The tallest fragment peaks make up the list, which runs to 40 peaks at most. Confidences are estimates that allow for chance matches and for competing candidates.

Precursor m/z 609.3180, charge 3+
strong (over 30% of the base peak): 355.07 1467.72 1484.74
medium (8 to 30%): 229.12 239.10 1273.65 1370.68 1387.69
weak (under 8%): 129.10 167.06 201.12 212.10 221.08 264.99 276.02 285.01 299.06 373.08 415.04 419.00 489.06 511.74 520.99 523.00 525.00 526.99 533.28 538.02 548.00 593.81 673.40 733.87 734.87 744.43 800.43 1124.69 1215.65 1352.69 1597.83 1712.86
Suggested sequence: LDLPNSGGEAQAKKLGNN - 0.90
Share of listed intensity explained: 68%; Backbone bonds with an ion: 8 of 17; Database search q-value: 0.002; Source protein: 3-hydroxyacyl-CoA dehydrogenase type-2 (HSD17B10, Q99714); Organism: Homo sapiens; Neutral mass: 1824.932 Da
Ion assignments: 1484.74 [y15], 1467.72 [y15-17], 1387.69 [y14], 1273.65 [y13], 229.12 [b2], 1370.68 [y14-17], 1597.83 [y16], 1712.86 [y17], 212.10 [int PN], 201.12 [a2], 593.81 [y12^2], 533.28 [y16^3], 673.40 [y6], 733.87 [y15-18^2], 744.43 [y7]

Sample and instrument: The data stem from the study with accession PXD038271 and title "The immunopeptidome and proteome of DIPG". Species sampled: Homo sapiens. No protease digestion was performed before the peptides were measured.